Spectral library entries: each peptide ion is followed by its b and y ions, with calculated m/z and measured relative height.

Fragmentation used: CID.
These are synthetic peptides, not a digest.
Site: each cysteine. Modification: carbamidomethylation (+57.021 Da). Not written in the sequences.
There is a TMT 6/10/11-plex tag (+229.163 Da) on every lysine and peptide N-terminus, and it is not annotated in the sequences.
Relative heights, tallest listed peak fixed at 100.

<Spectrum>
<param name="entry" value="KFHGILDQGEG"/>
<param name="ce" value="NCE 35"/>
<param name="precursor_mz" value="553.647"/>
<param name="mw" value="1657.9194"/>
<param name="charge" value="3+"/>
<mzs>390.162 436.281 464.792 505.189 521.334 577.876 635.390 699.419 727.930</mzs>
<intensities>6 6 3 3 28 44 84 94 100</intensities>
<assignment>"y4+" "b3++" "b4++" "y5+" "b5++" "b6++" "b7++" "b8++" "b9++"</assignment>
</Spectrum>

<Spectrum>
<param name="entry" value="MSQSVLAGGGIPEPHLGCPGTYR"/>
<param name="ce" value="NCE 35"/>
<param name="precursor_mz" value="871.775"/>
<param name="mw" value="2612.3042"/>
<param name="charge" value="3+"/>
<mzs>248.629 338.182 361.211 377.171 405.682 439.230 448.243 462.224 496.251 576.301 579.280 593.304 643.801 663.333 692.327 748.869 753.335 762.402 777.380 805.891 810.356 834.402 845.943 875.486 902.485 923.440 926.462 930.996 946.523 975.996 1003.544 1011.011 1019.512 1059.537 1060.499 1083.542 1088.048 1117.587 1127.058 1138.572 1157.552 1220.104 1230.671 1286.595 1327.724 1383.647 1456.767 1496.731 1610.774 1667.796</mzs>
<intensities>2 1 3 5 1 2 2 2 3 10 91 26 4 11 100 12 10 37 8 10 56 18 28 14 18 34 8 7 22 3 11 21 4 3 11 3 11 52 4 4 37 10 77 5 1 74 17 3 1 1</intensities>
<assignment>"y4++" "y2+" "b1+" "y6++" "y7++" "y3+" "b2+" "y8++" "y4+" "b3+" "y10++" "y5+" "y11++" "b4+" "y12++" "y13++" "y6+" "b5+" "y14++" "y15++" "y7+" "y16++" "b15++" "b6+" "b16++" "y8+" "y18++" "b17++" "b7+" "y19++" "b8+" "b18++" "y20++" "b19++" "y9+" "y21++" "b20++" "b10+" "y22++" "b21++" "y10+" "b22++" "b11+" "y11+" "b12+" "y12+" "b13+" "y13+" "y15+" "y16+"</assignment>
</Spectrum>

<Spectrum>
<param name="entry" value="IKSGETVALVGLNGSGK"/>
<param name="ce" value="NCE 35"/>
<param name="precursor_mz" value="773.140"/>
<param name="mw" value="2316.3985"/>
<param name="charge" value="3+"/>
<mzs>343.254 376.276 433.297 480.787 487.308 520.329 537.329 537.832 577.351 587.366 622.382 672.906 679.426 691.394 700.512 728.961 737.427 757.471 787.544 804.478 814.013 844.566 861.499 871.035 899.546 943.062 960.568 971.572 973.608 988.083 1073.652 1074.656 1144.689 1173.724 1244.761 1357.846 1456.914</mzs>
<intensities>1 4 10 1 4 8 4 3 25 19 40 3 100 29 1 88 2 36 3 11 27 11 46 36 23 18 13 5 1 1 5 3 3 2 3 3 2</intensities>
<assignment>"b1+" "y1+" "y2+" "y8++" "b5++" "y3+" "y9++" "b6++" "y4+" "b7++" "y11++" "y12++" "b9++" "y5+" "b2+" "b10++" "y13++" "b11++" "b3+" "y6+" "b12++" "b4+" "y7+" "b13++" "b14++" "b15++" "y8+" "b16++" "b5+" "y16++" "y9+" "b6+" "y10+" "b7+" "b8+" "b9+" "b10+"</assignment>
</Spectrum>

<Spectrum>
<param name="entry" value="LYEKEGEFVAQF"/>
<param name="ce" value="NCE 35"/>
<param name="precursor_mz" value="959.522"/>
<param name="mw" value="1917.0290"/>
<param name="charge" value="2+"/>
<mzs>343.254 506.318 589.845 611.319 635.360 654.366 706.867 727.900 777.434 797.383 812.953 876.982 926.425 992.618 1121.661 1178.682 1283.683 1307.725 1412.726 1454.793 1553.862 1575.789 1624.899</mzs>
<intensities>3 3 3 1 6 25 1 50 82 1 38 100 3 2 6 2 5 6 2 3 4 3 4</intensities>
<assignment>"b1+" "b2+" "b6++" "y5+" "b3+" "b7++" "y10++" "b8++" "b9++" "y7+" "b10++" "b11++" "y8+" "b4+" "b5+" "b6+" "y9+" "b7+" "y10+" "b8+" "b9+" "y11+" "b10+"</assignment>
</Spectrum>

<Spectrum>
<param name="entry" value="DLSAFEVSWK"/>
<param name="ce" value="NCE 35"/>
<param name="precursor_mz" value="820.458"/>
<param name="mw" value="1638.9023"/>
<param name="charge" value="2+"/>
<mzs>345.197 376.276 458.281 545.313 562.355 616.350 648.363 649.387 748.456 763.419 877.498 892.461 991.530 1024.567 1078.562 1095.604 1182.636 1264.641 1295.720</mzs>
<intensities>43 36 28 40 45 41 8 90 70 45 40 100 66 59 31 41 55 4 34</intensities>
<assignment>"b1+" "y1+" "b2+" "b3+" "y2+" "b4+" "y9++" "y3+" "y4+" "b5+" "y5+" "b6+" "b7+" "y6+" "b8+" "y7+" "y8+" "b9+" "y9+"</assignment>
</Spectrum>

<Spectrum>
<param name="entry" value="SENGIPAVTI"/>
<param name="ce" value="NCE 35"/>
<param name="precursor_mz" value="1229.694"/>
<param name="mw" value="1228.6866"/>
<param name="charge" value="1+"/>
<mzs>446.245 500.308 560.288 617.309 730.393 827.446 898.483 997.552 1098.599</mzs>
<intensities>4 2 11 36 100 3 23 47 17</intensities>
<assignment>"b2+" "y5+" "b3+" "b4+" "b5+" "b6+" "b7+" "b8+" "b9+"</assignment>
</Spectrum>

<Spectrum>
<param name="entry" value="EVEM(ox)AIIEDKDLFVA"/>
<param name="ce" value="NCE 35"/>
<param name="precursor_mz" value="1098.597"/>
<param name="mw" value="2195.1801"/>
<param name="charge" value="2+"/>
<mzs>359.213 458.281 587.324 734.359 805.396 816.950 874.463 918.480 919.495 921.561 931.005 1004.539 1031.564 1036.588 1054.073 1160.607 1165.630 1275.634 1278.714 1391.798 1462.835 1609.871 1738.913 1837.982</mzs>
<intensities>2 4 9 2 7 5 45 11 2 28 22 72 10 12 100 9 10 22 16 6 6 4 2 1</intensities>
<assignment>"b1+" "b2+" "b3+" "b4+" "b5+" "b10++" "b11++" "b6+" "y14++" "y6+" "b12++" "b13++" "b7+" "y7+" "b14++" "b8+" "y8+" "b9+" "y9+" "y10+" "y11+" "y12+" "y13+" "y14+"</assignment>
</Spectrum>

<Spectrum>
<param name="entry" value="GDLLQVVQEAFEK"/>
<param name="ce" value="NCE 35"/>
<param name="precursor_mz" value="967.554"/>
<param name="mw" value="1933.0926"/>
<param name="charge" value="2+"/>
<mzs>287.192 376.276 402.219 505.318 515.303 628.387 652.387 653.864 723.424 756.445 766.948 824.461 852.466 855.514 954.582 980.525 1079.593 1082.641 1178.662 1211.683 1282.720 1306.720 1419.804 1429.789 1532.889 1558.831 1647.916</mzs>
<intensities>3 35 65 19 34 48 42 7 77 96 2 5 29 95 43 32 100 29 58 50 25 49 28 18 45 34 5</intensities>
<assignment>"b1+" "y1+" "b2+" "y2+" "b3+" "b4+" "y3+" "y9++" "y4+" "b5+" "y11++" "y12++" "y5+" "b6+" "b7+" "y6+" "y7+" "b8+" "y8+" "b9+" "b10+" "y9+" "y10+" "b11+" "y11+" "b12+" "y12+"</assignment>
</Spectrum>

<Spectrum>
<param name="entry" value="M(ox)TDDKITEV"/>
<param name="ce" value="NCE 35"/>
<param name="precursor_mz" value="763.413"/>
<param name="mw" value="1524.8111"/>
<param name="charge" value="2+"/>
<mzs>589.828 593.280 640.352 704.873 708.307 818.518 933.545 1048.572 1149.620</mzs>
<intensities>38 38 23 100 46 85 69 8 15</intensities>
<assignment>"b6++" "b3+" "b7++" "b8++" "b4+" "y5+" "y6+" "y7+" "y8+"</assignment>
</Spectrum>